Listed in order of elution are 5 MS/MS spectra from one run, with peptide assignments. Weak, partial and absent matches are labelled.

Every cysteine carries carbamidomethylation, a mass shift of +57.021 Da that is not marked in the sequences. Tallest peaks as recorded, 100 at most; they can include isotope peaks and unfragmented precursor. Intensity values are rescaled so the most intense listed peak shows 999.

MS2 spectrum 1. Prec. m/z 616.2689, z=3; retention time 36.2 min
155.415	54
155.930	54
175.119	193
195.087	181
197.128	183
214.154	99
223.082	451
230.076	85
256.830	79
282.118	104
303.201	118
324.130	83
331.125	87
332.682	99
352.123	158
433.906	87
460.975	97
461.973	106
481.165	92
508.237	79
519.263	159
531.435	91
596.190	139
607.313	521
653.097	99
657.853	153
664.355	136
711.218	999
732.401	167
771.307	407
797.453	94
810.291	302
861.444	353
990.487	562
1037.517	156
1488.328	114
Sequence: [Formyl]-GHEEDDVPEFHSHGVK
Probability: 80%
Not ruled out: another sequence or form [20%]
Observed mass: 1845.785 Da
Fragment annotation: 195.09 (a2); 197.13 (int VP); 223.08 (b2); 282.12 (int SHG); 303.20 (y3); 324.13 (a3); 332.68 (y6²⁺); 352.12 (b3); 481.17 (b4); 519.26 (y9²⁺); 596.19 (b5); 664.36 (y6); 711.22 (b6); 810.29 (b7); 1037.52 (y9)

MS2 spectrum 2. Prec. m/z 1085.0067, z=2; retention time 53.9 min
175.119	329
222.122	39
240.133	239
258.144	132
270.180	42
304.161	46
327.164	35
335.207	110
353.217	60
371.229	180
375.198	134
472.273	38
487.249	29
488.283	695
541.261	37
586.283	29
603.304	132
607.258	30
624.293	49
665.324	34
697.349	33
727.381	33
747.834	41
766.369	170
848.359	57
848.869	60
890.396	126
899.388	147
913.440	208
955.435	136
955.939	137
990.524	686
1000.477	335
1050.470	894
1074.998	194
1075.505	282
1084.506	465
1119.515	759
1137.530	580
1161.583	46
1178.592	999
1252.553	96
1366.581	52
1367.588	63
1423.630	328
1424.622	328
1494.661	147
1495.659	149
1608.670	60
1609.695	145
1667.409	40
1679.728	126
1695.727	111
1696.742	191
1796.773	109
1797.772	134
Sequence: EKLTSNAGNDHSFYDLAER at M+2
Probability: 99%
Observed mass: 2167.999 Da (M+2 peak)
Fragment annotation: 175.12 (y1); 240.13 (b2-H2O); 258.14 (b2); 304.16 (y2); 353.22 (b3-H2O); 371.23 (b3); 375.20 (y3); 472.27 (b4); 488.28 (y4); 586.28 (y5-NH3); 603.30 (y5); 747.83 (y13²⁺); 766.37 (y6); 848.36 (y15²⁺); 913.44 (y7); 955.44 (y17²⁺); 955.94 (y17²⁺ iso1); 1000.48 (y8); 1075.00 (prec-H2O²⁺); 1075.51 (prec-NH3²⁺); 1119.52 (y9-H2O); 1137.53 (y9); 1252.55 (y10); 1366.58 (y11); 1367.59 (y11 iso1); 1423.63 (y12); 1424.62 (y12 iso1); 1494.66 (y13); 1495.66 (y13 iso1); 1679.73 (b15); 1695.73 (y15); 1696.74 (y15 iso1); 1796.77 (y16); 1797.77 (y16 iso1)

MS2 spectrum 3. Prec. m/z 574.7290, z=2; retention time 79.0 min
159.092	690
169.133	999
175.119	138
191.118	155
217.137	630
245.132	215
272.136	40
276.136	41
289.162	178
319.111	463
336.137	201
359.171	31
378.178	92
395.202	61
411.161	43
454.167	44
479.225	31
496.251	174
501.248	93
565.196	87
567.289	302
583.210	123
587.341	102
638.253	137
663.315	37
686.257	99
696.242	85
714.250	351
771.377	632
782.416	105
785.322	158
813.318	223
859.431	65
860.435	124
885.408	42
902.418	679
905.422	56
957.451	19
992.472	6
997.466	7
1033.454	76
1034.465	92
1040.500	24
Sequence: HGTDDGMVWM
Probability: 85%
Not ruled out: another sequence or form [15%]
Observed mass: 1147.443 Da
Fragment annotation: 159.09 (Imm-W); 336.14 (y2); 411.16 (b4); 565.20 (b6-H2O); 583.21 (b6); 686.26 (a7); 696.24 (b7-H2O); 714.25 (b7); 785.32 (a8); 813.32 (b8)

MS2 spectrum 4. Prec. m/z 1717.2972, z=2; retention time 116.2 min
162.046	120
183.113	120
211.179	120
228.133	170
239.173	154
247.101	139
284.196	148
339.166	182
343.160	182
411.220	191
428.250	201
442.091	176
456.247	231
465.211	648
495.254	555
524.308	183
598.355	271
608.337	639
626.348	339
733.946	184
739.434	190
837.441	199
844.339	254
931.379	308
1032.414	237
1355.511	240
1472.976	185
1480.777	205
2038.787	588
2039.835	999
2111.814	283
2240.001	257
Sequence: GLIGDGLIQVQVQAPAEAAEDYCTSYTDCSAK at M+3
Probability: 85%
Not ruled out: another sequence or form [15%]
Observed mass: 3432.580 Da (M+3 peak)
Fragment annotation: 228.13 (int QV); 284.20 (b3); 343.16 (int IGDG); 428.25 (a5); 456.25 (b5); 465.21 (y4); 495.25 (b6-H2O); 598.36 (a7); 608.34 (b7-H2O); 626.35 (b7); 739.43 (b8); 844.34 (y7); 931.38 (y8); 1032.41 (y9); 1355.51 (y11); 2038.79 (y18)

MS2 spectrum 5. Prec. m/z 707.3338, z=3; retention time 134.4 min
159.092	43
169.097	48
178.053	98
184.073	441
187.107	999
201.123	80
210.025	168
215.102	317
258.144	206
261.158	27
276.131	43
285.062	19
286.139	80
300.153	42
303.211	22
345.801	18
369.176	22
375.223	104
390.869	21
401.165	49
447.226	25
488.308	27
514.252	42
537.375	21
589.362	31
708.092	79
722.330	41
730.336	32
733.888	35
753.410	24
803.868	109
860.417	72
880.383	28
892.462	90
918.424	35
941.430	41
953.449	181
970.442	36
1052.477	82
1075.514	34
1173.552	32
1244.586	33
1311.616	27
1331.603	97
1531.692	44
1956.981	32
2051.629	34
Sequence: no peptide assigned
Observed mass: 2118.980 Da

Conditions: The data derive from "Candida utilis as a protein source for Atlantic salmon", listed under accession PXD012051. Taxonomy: Salmo salar. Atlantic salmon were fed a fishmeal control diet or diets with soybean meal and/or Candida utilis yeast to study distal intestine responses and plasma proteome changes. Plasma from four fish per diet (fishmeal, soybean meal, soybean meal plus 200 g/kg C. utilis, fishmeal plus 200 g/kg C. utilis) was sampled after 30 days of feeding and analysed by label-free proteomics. Experimental condition: material: blood plasma. Proteins were proteolysed with trypsin. The mass spectrometer used for acquisition was Q Exactive.